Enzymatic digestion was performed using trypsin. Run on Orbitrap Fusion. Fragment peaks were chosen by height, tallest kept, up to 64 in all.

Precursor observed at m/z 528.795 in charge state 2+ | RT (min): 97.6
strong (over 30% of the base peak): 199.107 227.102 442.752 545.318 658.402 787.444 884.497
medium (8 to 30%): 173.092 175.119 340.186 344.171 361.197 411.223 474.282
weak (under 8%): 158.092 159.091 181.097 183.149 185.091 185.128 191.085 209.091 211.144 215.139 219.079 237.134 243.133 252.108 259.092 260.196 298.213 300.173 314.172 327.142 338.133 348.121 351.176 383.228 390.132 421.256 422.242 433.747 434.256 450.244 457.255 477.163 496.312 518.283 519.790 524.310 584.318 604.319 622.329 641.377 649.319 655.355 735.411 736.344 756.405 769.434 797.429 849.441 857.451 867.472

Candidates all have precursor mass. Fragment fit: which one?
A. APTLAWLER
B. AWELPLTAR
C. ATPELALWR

Chosen: C (ATPELALWR). The matched b and y ions number 3 for A, 1 for B and 9 for C.

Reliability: 99%
Annotated peaks:
ion	m/z
y1-NH3	158.092
immonium W	159.091
b2	173.092
y1	175.119
internal TP-H2O	181.097
internal LA	185.128
internal TP	199.107
internal PE-H2O	209.091
internal EL-CO	215.139
internal PE	227.102
internal EL	243.133
internal LAL	298.213
internal LW	300.173
internal ELA	314.172
internal PEL	340.186
y2-NH3	344.171
y2	361.197
internal PELA	411.223
y7-H2O²⁺	433.747
y7²⁺	442.752
y3-NH3	457.255
y3	474.282
precursor-H2O²⁺	519.790
internal PELAL	524.310
y4	545.318
y5-NH3	641.377
y5	658.402
y6-H2O	769.434
y6	787.444
y7-NH3	867.472
y7	884.497